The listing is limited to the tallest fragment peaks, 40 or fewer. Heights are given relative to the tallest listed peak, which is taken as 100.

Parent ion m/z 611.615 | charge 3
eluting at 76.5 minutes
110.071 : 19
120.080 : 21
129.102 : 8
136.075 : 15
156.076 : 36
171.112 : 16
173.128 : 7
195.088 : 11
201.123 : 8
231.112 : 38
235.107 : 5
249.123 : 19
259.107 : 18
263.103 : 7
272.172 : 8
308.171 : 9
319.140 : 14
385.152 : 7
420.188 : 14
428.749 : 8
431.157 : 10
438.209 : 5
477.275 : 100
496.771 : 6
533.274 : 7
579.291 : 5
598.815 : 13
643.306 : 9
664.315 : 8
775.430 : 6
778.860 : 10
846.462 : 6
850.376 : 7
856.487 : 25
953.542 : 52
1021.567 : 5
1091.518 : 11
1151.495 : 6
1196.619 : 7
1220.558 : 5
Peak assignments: y1 +H at 156.08, y2 +Y at 319.14, y3 +T at 420.19, y4 +I at 533.27, y5 +M at 664.32, y7 +AD at 850.38, y9 +LQ at 1091.52, y11++ +GH at 643.31, y14++ +GDV at 778.86, b2-H2O at 259.11, b4-H2O at 431.16, b11-H2O at 1151.50, a2 at 249.12, GHL internal at 308.17, imm H at 110.07, imm F at 120.08, imm Y at 136.08
Plausible peptides:
* EFGDVGHLQADMITYH (0.99)
Modifications: none
Molecular formula: C81H117N21O26S
Monoisotopic mass: 1831.8199 Da
Matched intensity: 39%
Order not shown by the fragments: E1-F2, G3-V5, G6-H7, L8-Q9, A10-D11

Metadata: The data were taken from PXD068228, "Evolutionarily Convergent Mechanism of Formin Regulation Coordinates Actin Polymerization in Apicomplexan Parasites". This sample is of Toxoplasma gondii ME49 origin. The sample: strain: ME49; extract: in-gel tryptic digest. Proteolysis was carried out with trypsin. The mass spectrometer used for acquisition was Orbitrap Eclipse.